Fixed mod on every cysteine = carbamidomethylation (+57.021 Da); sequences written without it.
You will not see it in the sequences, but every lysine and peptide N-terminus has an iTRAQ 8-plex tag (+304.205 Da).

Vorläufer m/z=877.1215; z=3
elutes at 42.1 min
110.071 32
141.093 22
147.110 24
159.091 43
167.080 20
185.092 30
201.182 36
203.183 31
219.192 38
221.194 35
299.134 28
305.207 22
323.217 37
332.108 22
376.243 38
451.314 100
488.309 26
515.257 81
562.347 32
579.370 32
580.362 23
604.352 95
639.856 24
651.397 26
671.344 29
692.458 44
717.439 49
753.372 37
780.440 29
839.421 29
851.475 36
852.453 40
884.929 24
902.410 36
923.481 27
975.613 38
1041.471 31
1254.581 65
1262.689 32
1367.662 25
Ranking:
#1 TMTDVASEDIPSNLAEAEK - very strong, 99%
Mods: only the fixed ones; Molecular formula: C97[13C]14H185N27[15N]2O41S; Monoisotopic mass: 2628.3414 Da; Bonds covered: 10 of 18; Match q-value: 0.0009; Source protein: Spectrin beta chain (C7M84_024728, A0A423U089); Stretches of unproven order: T1-D4, S7-D9, P11-L14
Fragment matches: 451.314 is y1 | 580.362 is y2 | 651.397 is y3 | 780.440 is y4 | 851.475 is y5 | 1262.689 is y9 | 753.372 is b4 | 852.453 is b5 | 923.481 is b6 | 1254.581 is b9 | 1367.662 is b10 | 562.347 is y2-H2O | 299.134 is internal-PSN | 332.108 is internal-SED

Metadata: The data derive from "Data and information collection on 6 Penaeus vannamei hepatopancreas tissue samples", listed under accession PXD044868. Origin (species): Penaeus vannamei. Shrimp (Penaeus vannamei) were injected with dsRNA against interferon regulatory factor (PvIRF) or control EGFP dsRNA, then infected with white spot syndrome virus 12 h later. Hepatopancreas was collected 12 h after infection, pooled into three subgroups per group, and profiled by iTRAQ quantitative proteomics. Conditions of this sample: material: hepatopancreas; treatment: white spot syndrome virus infection; time: 12 h post infection. Peptides were generated by digestion with trypsin. The mass spectrometer used for acquisition was Q Exactive HF.